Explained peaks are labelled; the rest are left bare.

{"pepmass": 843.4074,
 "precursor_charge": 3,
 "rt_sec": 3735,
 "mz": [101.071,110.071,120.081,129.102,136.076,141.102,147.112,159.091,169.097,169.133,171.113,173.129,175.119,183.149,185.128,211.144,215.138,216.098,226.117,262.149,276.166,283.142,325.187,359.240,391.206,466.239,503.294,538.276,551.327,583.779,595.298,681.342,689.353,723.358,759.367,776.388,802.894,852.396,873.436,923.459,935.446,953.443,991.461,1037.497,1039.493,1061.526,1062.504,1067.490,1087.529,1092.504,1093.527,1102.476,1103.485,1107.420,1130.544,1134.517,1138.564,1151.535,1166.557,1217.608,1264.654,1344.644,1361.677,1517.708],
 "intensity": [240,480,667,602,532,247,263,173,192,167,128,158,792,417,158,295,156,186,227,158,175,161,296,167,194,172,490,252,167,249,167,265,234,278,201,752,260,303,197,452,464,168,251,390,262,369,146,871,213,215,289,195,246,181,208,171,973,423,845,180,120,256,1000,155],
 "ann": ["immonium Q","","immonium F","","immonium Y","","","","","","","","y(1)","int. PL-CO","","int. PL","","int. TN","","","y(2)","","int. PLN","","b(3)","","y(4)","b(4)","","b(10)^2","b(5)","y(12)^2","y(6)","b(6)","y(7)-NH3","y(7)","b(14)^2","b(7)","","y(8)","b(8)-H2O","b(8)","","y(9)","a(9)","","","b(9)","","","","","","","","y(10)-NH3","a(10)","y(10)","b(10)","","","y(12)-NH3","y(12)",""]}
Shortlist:
1. RYAFGQETNVPLNNFSADQVTR via the M+1 peak (strong)
Intensity explained: 67%
Bonds covered: 16 of 21
Source protein: NADH dehydrogenase [ubiquinone] 1 alpha subcomplex subunit 2 (NDUFA2, O43678)
Position in protein: 68-89
Protein's organism: Homo sapiens
Stretches of unproven order: R1-A3, P11-L12, A17-D18, Q19-V20

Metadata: Sample from Homo sapiens. Method used for fragmentation: HCD.